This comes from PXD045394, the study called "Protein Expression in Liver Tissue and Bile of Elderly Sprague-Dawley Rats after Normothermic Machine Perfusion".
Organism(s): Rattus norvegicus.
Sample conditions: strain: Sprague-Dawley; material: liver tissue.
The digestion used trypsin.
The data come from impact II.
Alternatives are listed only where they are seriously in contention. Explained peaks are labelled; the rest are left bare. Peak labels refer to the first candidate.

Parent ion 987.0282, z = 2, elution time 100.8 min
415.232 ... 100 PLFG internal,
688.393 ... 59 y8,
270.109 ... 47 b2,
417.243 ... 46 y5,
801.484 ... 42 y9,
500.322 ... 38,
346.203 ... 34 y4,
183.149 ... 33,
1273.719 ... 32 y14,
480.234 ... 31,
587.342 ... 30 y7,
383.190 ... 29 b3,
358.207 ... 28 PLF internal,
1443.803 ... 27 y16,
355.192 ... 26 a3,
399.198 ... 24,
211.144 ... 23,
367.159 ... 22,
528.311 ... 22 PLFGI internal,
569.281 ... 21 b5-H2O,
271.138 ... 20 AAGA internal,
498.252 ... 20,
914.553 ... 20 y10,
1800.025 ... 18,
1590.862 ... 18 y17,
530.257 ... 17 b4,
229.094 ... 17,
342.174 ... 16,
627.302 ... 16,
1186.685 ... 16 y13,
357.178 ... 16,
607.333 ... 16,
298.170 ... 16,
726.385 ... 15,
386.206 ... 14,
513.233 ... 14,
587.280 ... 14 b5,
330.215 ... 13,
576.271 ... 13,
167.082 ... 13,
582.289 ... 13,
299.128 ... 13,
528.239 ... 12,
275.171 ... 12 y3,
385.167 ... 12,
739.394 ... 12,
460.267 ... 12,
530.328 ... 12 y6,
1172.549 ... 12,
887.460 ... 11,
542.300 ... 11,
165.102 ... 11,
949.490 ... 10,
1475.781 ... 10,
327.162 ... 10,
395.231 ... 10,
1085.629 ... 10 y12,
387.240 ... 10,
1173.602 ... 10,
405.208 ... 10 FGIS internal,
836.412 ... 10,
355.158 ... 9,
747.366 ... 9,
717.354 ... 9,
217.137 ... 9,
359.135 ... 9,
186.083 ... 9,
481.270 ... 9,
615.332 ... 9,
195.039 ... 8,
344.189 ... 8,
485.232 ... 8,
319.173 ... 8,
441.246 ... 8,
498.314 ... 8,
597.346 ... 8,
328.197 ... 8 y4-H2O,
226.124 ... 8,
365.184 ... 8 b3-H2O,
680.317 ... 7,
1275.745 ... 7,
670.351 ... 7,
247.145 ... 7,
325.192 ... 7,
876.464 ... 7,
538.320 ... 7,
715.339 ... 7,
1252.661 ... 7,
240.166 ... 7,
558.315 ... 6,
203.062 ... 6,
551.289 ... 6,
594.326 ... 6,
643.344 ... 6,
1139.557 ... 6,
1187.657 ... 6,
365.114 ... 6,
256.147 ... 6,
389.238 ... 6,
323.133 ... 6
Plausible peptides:
  [+43.0058]-EPLFGISTGNIITGLAAGAK (good, 90%)
Formula: C88H145N23O28
Precursor mass error: -10.7 ppm
Explained intensity: 45%
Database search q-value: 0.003
Taxon: Rattus norvegicus
Measured neutral mass: 1972.042 Da
Stretches of unproven order: E1-P2, G9-N10, G18-K20